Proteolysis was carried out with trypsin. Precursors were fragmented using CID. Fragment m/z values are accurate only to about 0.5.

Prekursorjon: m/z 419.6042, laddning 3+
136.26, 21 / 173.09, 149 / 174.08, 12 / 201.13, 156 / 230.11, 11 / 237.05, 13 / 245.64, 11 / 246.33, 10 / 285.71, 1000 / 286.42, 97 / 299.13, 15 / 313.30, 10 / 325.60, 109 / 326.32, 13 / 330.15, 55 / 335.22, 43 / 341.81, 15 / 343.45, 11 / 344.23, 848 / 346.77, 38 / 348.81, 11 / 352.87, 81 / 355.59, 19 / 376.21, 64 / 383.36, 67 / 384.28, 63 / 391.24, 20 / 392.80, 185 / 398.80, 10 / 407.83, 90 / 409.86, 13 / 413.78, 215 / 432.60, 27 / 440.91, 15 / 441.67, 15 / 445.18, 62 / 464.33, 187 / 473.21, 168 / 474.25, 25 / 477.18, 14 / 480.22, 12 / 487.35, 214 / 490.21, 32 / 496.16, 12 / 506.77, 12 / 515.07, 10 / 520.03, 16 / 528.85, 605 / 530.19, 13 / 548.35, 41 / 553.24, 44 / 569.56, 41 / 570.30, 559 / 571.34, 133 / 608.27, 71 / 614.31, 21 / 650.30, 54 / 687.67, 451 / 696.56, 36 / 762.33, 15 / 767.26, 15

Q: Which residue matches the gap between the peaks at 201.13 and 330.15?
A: The gap is 129.02, which matches glutamate (E), residue mass 129.04.

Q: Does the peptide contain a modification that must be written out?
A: Yes, as follows: a TMT 6/10/11-plex tag on K4 and a TMT 6/10/11-plex tag on K7.

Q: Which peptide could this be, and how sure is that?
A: TVEK[+229.1629]PPK[+229.1629], 99%

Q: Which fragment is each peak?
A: y3(2+) 285.71, b4(2+) 344.23, y5(2+) 528.85, y3 570.30, parent-H2O(3+) 413.78, y4(2+) 464.33, b5(2+) 392.80, y2 473.21, b2 201.13, a2 173.09, y3 13C 571.34, y5(3+) 352.87, y1 376.21, b3 330.15, y3-NH3 553.24, b4-H2O(2+) 335.22, y2 13C 474.25

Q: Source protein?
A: Spectrin beta chain, erythrocytic (SPTB, P11277, Homo sapiens), residues 349 to 355; the same sequence is also encoded elsewhere (other genes: 5).

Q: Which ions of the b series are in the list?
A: b2, b3, b4 and b5.